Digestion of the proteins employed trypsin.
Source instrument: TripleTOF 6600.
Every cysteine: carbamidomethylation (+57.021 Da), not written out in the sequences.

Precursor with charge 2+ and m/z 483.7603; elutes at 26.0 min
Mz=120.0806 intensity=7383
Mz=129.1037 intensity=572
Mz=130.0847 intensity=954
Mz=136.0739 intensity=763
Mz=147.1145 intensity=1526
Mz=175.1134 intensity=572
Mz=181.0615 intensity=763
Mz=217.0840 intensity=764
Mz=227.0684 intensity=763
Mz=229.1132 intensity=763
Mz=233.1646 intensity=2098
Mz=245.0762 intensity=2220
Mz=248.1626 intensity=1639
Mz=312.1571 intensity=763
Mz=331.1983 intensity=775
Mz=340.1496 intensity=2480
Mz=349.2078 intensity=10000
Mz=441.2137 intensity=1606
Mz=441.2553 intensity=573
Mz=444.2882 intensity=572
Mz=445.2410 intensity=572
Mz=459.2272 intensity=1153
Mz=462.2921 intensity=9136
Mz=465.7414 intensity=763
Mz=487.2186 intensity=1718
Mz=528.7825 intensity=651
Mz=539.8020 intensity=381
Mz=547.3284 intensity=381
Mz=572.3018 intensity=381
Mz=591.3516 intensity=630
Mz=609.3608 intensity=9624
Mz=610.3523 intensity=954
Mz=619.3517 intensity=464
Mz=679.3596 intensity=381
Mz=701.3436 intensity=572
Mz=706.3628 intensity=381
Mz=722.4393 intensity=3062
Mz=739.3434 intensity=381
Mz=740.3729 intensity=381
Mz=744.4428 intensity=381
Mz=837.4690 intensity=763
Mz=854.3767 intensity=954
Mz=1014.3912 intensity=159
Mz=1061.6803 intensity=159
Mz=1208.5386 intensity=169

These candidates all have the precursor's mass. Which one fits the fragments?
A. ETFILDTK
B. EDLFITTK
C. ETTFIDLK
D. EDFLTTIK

Option B, EDLFITTK.

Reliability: 99%
Peaks accounted for:
m/z 120.0806: Imm-F
m/z 129.1037: y1-H2O
m/z 130.0847: y1-NH3
m/z 147.1145: y1
m/z 217.0840: a2
m/z 227.0684: b2-H2O
m/z 245.0762: b2
m/z 248.1626: y2
m/z 331.1983: y3-H2O
m/z 340.1496: b3-H2O
m/z 349.2078: y3
m/z 444.2882: y4-H2O
m/z 462.2921: y4
m/z 487.2186: b4-H2O
m/z 591.3516: y5-H2O
m/z 609.3608: y5
m/z 701.3436: b6-H2O
m/z 722.4393: y6
m/z 837.4690: y7